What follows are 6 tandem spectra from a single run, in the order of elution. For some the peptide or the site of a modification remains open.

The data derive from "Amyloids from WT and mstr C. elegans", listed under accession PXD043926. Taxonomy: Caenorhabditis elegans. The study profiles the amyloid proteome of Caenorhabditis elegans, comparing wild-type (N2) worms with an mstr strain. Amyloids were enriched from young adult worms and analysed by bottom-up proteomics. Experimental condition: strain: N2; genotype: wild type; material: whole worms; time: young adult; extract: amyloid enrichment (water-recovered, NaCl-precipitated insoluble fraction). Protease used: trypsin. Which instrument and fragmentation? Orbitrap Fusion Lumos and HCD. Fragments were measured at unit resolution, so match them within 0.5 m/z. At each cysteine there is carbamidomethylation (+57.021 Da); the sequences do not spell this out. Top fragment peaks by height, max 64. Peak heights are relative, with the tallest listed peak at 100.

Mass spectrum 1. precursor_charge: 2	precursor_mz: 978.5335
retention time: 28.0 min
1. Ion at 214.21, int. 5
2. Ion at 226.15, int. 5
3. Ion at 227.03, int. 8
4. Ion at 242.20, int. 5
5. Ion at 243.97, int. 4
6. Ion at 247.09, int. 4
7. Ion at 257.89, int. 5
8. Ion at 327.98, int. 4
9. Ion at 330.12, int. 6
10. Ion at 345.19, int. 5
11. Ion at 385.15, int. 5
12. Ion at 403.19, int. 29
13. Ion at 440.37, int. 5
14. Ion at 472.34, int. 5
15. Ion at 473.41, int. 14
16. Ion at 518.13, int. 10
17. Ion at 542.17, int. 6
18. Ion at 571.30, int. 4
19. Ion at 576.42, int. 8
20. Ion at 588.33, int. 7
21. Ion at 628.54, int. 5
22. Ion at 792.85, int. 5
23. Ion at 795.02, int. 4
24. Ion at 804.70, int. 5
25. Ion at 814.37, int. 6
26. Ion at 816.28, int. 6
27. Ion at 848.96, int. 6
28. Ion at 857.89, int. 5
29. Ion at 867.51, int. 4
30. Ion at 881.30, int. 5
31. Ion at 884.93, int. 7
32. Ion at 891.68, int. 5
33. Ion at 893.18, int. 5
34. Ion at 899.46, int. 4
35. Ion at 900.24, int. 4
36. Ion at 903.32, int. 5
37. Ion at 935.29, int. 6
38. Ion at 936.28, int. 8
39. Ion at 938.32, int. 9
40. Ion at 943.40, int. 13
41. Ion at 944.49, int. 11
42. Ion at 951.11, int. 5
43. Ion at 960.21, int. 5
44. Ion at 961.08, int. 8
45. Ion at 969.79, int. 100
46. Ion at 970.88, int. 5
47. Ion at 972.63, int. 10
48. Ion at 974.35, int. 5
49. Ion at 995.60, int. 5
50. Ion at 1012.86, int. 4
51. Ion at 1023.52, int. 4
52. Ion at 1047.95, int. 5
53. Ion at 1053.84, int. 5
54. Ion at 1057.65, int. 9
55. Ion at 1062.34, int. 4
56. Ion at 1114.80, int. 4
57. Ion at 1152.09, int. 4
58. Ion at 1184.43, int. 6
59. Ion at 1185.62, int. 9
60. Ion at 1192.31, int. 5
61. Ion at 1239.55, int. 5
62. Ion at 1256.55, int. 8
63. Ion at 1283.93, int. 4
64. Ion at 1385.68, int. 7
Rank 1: QLSELEAQIQKVDAGAVR at M+1 (prob. 0.65) / QLSELEAQIQ[Deamidated]KVDAGAVR (prob. 0.30)
Annotated peaks for the first candidate: 214.21: a2 | 242.20: b2 | 345.19: y3 | 385.15: y4-NH3 | 472.34: y9^2 | 473.41: y5 | 588.33: y6 | 881.30: b8-H2O | 899.46: b8 | 943.40: y9 | 969.79: prec-NH3^2 | 995.60: b9-NH3

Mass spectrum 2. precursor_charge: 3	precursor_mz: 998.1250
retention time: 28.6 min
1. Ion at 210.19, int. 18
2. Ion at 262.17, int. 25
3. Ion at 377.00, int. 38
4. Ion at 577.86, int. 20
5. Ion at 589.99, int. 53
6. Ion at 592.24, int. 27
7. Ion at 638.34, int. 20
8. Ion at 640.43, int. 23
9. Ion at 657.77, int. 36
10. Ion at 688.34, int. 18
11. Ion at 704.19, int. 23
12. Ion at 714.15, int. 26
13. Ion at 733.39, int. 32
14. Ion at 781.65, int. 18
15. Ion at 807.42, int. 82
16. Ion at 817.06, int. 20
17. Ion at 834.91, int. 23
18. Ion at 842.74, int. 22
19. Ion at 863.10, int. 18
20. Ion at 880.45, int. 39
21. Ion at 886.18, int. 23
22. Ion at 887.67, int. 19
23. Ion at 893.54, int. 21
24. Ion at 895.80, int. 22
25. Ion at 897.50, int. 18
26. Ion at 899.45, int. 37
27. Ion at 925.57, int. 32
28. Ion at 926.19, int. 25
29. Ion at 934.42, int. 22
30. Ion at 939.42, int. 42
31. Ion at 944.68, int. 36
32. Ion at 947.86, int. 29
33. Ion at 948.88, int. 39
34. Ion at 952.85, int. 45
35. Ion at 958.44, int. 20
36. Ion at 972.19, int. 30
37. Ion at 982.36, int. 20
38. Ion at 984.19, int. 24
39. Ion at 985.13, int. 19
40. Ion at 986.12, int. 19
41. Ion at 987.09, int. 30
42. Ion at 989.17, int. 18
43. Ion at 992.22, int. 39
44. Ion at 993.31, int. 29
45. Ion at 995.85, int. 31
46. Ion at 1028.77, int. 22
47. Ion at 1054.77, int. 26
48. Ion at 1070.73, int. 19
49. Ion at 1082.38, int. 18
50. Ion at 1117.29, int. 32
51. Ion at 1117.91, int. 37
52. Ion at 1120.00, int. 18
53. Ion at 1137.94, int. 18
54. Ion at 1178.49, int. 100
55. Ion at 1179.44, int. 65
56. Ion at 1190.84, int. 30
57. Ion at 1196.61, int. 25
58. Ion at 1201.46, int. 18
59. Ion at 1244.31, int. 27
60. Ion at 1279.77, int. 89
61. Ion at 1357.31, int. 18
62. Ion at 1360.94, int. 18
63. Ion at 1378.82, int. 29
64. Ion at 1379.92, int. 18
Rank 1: TCDIKDPQQNINWVTPEGGGGPKYEGM at M+1 (prob. 0.85)
Annotated peaks: 262.17: b2 | 377.00: b3 | 589.99: y12^2 | 640.43: y13^2 | 657.77: b11^2 | 733.39: b6 | 781.65: y7 | 807.42: b13^2 | 834.91: y23^3 | 887.67: y17-H2O^2 | 934.42: y10-H2O | 958.44: b8 | 992.22: prec-H2O^3 | 1178.49: y12 | 1179.44: y12 M+1 | 1279.77: y13 | 1378.82: y14 | 1379.92: y14 M+1

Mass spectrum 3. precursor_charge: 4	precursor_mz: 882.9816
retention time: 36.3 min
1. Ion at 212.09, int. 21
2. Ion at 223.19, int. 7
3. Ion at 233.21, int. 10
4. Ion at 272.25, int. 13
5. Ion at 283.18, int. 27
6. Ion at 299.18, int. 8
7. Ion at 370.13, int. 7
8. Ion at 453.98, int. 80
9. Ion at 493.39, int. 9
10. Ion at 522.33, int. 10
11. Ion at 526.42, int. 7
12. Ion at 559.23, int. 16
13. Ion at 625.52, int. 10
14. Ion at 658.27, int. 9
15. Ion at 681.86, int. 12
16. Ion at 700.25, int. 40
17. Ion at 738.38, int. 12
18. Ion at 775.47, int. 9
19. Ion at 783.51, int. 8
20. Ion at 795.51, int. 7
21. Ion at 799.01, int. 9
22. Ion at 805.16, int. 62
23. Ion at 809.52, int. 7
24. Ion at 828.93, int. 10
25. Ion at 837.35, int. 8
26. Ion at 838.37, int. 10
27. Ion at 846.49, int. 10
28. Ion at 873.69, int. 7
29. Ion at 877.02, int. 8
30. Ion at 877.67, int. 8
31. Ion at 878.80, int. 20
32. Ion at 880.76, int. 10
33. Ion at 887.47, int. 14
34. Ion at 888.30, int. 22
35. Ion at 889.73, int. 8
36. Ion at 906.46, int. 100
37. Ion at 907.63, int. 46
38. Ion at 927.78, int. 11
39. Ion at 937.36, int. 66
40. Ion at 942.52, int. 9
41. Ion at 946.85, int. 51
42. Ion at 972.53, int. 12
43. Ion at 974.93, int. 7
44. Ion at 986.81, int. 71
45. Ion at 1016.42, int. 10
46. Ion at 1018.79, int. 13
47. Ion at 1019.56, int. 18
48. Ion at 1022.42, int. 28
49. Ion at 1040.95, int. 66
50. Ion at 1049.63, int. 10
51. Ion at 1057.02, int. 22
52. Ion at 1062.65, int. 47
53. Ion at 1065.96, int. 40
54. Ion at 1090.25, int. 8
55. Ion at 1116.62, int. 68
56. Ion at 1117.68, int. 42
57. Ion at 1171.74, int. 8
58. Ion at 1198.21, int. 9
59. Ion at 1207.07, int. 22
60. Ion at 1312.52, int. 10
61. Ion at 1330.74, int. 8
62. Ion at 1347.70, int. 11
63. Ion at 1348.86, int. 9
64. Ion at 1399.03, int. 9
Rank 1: LFEAAKWTAETVKGAAVVVASPNAPIPATDLHPR at M+1 (prob. 0.90) / LFEAAKWTAETVKGAAVVVASPN[Deamidated]APIPATDLHPR (prob. 0.05)
Annotated peaks for the first candidate: 233.21: a2 | 272.25: y2 | 453.98: y8^2 | 522.33: y4 | 658.27: b19^3 | 681.86: b20^3 | 738.38: y6 | 805.16: b24^3 | 809.52: y7 | 828.93: y16^2 or b16-H2O^2 | 846.49: b7 | 887.47: b17^2 | 906.46: y8 | 907.63: y8 M+1 | 927.78: y18^2 | 937.36: b18^2 | 986.81: b19^2 | 1019.56: y9 | 1022.42: b20^2 | 1040.95: b31^3 or y31-H2O^3 | 1065.96: b21^2 | 1090.25: y32^3 | 1116.62: y10 | 1117.68: y10 M+1 | 1207.07: b24^2 | 1330.74: b12-NH3 | 1347.70: b12 | 1348.86: b12 M+1

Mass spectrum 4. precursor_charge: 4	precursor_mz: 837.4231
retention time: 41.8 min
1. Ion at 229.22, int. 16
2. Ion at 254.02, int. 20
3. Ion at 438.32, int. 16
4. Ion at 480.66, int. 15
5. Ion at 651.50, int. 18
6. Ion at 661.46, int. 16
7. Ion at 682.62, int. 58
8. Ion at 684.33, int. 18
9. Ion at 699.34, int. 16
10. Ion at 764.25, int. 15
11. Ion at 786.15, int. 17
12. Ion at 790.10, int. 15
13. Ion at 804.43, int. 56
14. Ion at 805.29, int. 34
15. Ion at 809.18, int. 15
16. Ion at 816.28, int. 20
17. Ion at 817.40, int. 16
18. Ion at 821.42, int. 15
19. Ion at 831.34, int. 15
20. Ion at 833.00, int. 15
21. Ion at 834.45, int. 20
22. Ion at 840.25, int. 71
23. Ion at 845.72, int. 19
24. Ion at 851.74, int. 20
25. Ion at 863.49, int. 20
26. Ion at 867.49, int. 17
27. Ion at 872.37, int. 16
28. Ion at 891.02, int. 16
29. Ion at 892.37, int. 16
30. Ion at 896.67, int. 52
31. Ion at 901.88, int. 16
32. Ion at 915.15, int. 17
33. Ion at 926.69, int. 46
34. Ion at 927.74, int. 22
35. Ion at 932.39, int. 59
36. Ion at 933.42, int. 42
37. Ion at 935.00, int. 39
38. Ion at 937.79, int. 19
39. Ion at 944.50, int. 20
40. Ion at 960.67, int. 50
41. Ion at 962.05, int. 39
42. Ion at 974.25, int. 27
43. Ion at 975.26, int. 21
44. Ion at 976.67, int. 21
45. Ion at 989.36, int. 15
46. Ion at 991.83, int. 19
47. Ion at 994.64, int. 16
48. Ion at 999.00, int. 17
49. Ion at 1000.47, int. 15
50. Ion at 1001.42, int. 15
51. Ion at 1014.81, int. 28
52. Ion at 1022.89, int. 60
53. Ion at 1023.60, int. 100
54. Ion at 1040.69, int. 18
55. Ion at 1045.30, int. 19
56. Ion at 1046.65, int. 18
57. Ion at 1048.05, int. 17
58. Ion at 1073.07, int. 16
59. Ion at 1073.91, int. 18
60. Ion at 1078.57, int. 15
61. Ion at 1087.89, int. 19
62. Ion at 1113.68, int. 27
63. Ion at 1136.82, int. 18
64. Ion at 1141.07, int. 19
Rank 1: CTIVEVEEIVEPGVIAPNDVHIPSIYCHR at M+1 (prob. 0.90)
Annotated peaks: 682.62: y18^3 | 684.33: b6-H2O | 804.43: y13^2 | 831.34: b7 | 833.00: prec-H2O^4 | 834.45: b15^2 | 840.25: y14^2 | 896.67: y15^2 | 932.39: y7 | 933.42: y7 M+1 | 960.67: b8 | 1022.89: y18^2 | 1087.89: y19^2

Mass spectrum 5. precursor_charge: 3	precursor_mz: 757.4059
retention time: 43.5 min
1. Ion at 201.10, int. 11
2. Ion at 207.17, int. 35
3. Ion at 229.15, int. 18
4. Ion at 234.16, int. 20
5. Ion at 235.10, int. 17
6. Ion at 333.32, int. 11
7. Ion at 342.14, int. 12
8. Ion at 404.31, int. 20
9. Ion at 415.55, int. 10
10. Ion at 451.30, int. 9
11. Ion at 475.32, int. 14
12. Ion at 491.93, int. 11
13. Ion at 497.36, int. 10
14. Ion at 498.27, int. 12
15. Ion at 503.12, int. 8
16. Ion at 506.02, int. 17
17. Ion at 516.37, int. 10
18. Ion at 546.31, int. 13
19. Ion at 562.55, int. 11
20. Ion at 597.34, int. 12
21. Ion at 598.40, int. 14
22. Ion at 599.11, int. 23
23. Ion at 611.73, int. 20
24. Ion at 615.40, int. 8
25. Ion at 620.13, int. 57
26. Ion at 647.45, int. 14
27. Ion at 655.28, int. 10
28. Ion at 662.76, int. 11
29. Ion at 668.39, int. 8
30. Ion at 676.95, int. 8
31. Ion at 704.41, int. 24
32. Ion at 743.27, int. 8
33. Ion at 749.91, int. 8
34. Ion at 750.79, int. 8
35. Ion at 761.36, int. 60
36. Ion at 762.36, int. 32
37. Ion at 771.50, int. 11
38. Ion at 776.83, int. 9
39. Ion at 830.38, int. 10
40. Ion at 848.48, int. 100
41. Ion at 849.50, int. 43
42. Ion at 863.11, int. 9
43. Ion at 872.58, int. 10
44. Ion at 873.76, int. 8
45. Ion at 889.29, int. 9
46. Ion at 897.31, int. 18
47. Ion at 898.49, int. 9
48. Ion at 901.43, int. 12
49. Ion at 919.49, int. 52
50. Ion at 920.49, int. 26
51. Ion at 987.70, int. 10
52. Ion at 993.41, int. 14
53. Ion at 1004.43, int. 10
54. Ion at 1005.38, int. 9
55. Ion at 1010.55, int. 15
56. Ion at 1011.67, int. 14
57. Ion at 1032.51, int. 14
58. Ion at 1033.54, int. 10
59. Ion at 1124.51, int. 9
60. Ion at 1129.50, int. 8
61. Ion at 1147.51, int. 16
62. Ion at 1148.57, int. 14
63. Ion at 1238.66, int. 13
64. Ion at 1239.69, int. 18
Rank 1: SFDTKK[Carbamyl]FLIDLASGGTAAAVSK (prob. 0.55) / SFDTK[Carbamyl]KFLIDLASGGTAAAVSK (prob. 0.35)
Annotated peaks for the first candidate: 207.17: a2 | 234.16: y2 | 333.32: y3 | 404.31: y4 | 475.32: y5 | 506.02: b8^2 | 546.31: y6 | 562.55: b9^2 | 620.13: b10^2 | 647.45: y7 | 704.41: y8 | 761.36: y9 | 762.36: y9 M+1 | 848.48: y10 | 849.50: y10 M+1 | 863.11: b16^2 | 919.49: y11 | 920.49: y11 M+1 | 1010.55: b8 | 1032.51: y12 | 1033.54: y12 M+1 | 1129.50: y13-H2O | 1147.51: y13 | 1148.57: y13 M+1 | 1238.66: b10

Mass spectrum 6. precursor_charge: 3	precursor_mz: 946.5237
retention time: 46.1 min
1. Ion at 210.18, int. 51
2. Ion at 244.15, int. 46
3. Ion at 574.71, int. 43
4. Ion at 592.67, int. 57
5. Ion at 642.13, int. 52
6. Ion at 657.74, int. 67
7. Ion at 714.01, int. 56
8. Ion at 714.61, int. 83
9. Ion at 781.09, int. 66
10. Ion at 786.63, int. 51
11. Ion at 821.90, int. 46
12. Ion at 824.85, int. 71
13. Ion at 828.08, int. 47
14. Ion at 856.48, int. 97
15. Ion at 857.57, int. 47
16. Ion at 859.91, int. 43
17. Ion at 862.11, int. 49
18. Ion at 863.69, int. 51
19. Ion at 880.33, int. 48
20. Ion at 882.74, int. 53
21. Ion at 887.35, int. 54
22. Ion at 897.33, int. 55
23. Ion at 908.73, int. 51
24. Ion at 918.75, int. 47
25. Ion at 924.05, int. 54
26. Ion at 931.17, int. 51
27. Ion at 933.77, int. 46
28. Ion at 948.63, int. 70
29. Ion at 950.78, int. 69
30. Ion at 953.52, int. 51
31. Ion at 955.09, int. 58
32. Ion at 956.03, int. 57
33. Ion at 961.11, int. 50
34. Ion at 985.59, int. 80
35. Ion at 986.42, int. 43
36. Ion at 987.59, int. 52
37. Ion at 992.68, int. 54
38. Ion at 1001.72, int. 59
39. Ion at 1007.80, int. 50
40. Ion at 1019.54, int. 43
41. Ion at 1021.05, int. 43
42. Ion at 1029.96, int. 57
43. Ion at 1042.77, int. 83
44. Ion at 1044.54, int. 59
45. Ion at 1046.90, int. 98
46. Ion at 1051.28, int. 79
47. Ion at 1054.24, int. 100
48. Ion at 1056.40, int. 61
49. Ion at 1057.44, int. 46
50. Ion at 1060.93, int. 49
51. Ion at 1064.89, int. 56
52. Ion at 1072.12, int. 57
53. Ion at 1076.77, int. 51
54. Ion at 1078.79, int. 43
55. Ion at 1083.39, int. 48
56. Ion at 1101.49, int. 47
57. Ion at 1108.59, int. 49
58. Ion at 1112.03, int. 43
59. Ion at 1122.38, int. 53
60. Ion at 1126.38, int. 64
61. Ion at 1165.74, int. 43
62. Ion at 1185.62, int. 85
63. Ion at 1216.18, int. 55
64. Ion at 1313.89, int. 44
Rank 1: SLEEQVKQLQVQIQEAEAAALLGGKR at M+1 (prob. 0.60)
Annotated peaks: 657.74: y13^2 | 714.01: y14^2 | 856.48: y9 | 857.57: y9 M+1 | 985.59: y10 | 986.42: y10 M+1 | 1056.40: y11 | 1057.44: y11 M+1 | 1185.62: y12